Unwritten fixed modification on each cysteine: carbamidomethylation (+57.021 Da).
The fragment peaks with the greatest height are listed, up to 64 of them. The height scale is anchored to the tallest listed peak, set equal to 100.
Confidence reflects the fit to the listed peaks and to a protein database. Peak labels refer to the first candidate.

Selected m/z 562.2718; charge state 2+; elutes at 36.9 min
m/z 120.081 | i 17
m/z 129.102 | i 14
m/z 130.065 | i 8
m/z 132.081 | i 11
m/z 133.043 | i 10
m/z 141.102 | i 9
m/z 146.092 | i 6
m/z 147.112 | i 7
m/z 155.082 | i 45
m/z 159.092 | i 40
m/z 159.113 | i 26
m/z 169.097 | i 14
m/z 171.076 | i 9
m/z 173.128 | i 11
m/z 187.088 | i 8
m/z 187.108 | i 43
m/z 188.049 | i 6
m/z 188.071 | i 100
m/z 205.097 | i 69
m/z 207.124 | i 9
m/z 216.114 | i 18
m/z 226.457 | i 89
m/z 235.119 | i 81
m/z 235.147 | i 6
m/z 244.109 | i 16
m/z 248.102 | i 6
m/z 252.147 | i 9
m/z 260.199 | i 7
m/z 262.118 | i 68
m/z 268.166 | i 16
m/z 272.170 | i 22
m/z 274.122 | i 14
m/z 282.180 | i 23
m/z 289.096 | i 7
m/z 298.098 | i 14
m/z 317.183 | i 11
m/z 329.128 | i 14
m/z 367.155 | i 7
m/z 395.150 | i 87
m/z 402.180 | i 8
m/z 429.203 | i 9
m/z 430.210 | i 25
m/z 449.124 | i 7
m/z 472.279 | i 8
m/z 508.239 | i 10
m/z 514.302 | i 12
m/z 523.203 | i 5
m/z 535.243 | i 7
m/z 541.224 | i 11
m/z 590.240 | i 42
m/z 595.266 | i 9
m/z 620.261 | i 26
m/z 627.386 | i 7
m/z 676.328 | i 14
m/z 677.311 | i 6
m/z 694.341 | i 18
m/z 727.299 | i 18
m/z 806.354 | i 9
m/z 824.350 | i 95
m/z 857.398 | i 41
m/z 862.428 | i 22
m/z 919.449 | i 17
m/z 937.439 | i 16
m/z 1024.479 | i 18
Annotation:
* 824.35 = y_6
* 187.11 = b_2
* 159.11 = a_2
* 282.18 = b_3-H2O
* 1024.48 = y_8
* 937.44 = y_7
* 169.10 = b_2-H2O
* 133.04 = immonium C(cam)
* 806.35 = y_6-H2O
* 677.31 = y_5
Ranked matches:
1. VSLM(ox)CEGRR - strong, 95%
Modified residues: oxidation on M4 | Elemental formula: C43H78N16O15S2 | Theoretical neutral mass: 1122.5274 Da | Error: +1.5 ppm | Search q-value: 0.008 | Protein match: Synaptotagmin-10 (SYT10, Q6XYQ8) | Protein positions: 405-413 | Stretches of unproven order: C5-R9

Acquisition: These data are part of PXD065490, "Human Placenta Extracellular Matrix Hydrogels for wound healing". The biological material was derived from Homo sapiens. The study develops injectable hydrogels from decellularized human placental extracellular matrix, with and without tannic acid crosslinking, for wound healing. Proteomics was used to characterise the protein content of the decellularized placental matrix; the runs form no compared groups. Experimental condition: material: decellularized placental extracellular matrix. The digestion used trypsin. MS instrument: Orbitrap Exploris 480.